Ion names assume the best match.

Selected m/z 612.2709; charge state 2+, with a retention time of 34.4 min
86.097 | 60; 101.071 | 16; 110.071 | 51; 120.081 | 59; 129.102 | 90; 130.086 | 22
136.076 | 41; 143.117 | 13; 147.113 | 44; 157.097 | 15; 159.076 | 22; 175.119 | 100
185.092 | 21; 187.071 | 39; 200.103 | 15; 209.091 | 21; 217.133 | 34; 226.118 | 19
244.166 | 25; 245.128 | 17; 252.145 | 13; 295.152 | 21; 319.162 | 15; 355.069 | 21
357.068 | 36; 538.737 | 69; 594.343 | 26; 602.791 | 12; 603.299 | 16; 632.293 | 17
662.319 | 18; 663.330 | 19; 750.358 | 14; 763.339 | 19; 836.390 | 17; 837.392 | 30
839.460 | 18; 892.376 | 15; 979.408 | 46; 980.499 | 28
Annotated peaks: 147.113 = y1, 319.162 = y3, 632.293 = y6, 763.339 = y7, 892.376 = y8, 979.408 = y9, 538.737 = y10(2+), 245.128 = b2, 129.102 = y1-H2O, 130.086 = y1-NH3, 217.133 = a2, 101.071 = Imm-Q, 120.081 = Imm-F
What it could be:
1. FPSEMNAQGDK (very strong)
PTMs: none | Error: -1.3 ppm | Share of listed intensity explained: 39% | Bonds covered: 7 of 10 | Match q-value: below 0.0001 | Protein: Testin (Tes, P47226) | Location: 199-209 | Organism: Mus musculus | Residues whose order the peaks leave open: N6-Q8, G9-D10

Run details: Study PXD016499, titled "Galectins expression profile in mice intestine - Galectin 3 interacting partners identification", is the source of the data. Species: Mus musculus. The sample: strain: C57BL/6; material: jejunum enterocytes. Proteolysis was carried out with trypsin. The peptide ions were fragmented by HCD.